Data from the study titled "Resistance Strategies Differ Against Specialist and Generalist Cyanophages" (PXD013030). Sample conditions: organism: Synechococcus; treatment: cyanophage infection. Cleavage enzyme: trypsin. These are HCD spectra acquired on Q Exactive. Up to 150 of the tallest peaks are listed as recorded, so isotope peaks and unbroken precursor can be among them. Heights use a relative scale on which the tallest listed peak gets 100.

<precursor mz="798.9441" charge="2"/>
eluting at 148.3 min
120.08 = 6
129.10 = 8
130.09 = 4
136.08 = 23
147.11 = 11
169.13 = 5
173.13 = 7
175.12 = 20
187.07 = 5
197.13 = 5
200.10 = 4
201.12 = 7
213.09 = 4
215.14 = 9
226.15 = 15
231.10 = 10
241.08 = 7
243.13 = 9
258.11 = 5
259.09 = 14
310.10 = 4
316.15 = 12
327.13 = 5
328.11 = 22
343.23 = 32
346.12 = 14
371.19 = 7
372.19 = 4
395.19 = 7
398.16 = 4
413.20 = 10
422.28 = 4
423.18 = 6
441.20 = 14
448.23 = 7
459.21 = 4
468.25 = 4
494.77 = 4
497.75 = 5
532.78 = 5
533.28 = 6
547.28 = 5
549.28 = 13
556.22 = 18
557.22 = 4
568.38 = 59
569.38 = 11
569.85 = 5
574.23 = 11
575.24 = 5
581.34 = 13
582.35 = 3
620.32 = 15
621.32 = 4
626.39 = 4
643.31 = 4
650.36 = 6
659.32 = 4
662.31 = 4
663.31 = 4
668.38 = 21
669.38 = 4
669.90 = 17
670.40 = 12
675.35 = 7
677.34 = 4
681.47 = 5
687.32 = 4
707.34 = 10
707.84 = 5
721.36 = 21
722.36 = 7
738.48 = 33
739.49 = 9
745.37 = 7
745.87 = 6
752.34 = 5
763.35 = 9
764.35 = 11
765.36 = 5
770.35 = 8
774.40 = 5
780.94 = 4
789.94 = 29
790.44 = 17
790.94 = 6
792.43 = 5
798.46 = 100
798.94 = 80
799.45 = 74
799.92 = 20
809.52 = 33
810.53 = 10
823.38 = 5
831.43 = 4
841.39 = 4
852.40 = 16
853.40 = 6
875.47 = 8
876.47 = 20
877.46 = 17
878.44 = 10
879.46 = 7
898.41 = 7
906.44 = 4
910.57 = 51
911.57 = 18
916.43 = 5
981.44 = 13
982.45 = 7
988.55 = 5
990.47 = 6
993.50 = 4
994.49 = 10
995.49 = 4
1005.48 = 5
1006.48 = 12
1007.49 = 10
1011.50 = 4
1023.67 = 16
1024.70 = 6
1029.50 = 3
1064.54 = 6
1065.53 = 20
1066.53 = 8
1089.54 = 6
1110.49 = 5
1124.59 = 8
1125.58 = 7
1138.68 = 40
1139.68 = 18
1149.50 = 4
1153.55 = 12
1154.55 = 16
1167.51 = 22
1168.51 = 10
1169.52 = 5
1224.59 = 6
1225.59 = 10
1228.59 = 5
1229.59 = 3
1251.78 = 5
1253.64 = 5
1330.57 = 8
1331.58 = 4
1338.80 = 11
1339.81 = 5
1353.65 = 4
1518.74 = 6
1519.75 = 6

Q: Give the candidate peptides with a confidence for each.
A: EESIDLTAGIPKPVK, 99%

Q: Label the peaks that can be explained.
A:
y1 +K: 147.11
y3 +PV: 343.23
y5 +PK: 568.38
y6 +I: 681.47
y7 +G: 738.48
y8 +A: 809.52
y9 +T: 910.57
y11 +DL: 1138.68
y11^2: 569.85
y12^2 +I: 626.39
y13 +S: 1338.80
y13^2: 669.90
b2 +EE: 259.09
b3 +S: 346.12
b4 +I: 459.21
b5 +D: 574.23
b6 +L: 687.32
b9 +TAG: 916.43
b10 +I: 1029.50
y1-18: 129.10
y1-17: 130.09
b2-18: 241.08
b3-18: 328.11
b4-18: 441.20
b5-18: 556.22
b7-18: 770.35
b8-18: 841.39
b9-18: 898.41
b10-18: 1011.50
a2: 231.10
parent-18^2: 789.94
parent^2: 798.94
PV-28 internal: 169.13
SI-28 internal: 173.13
PV internal: 197.13
SI internal: 201.12
LT internal: 215.14
PK internal: 226.15
SID internal: 316.15
PKPV internal: 422.28
b5-18+i: 557.22
y5+i: 569.38
b5+i: 575.24
y13^2+i: 670.40
y7+i: 739.49
parent-18^2+i: 790.44
parent-18^2+2i: 790.94
parent^2+i: 799.45
y8+i: 810.53
y9+i: 911.57
y11+i: 1139.68
y13+i: 1339.81
Probable co-eluting peptide: LEQAFELTDATAER, 2+, precursor 797.39. Ions: y1 175.12, b2 243.13, b3 371.19, y5 547.28, y6 662.31, y7 763.35, y9 1005.48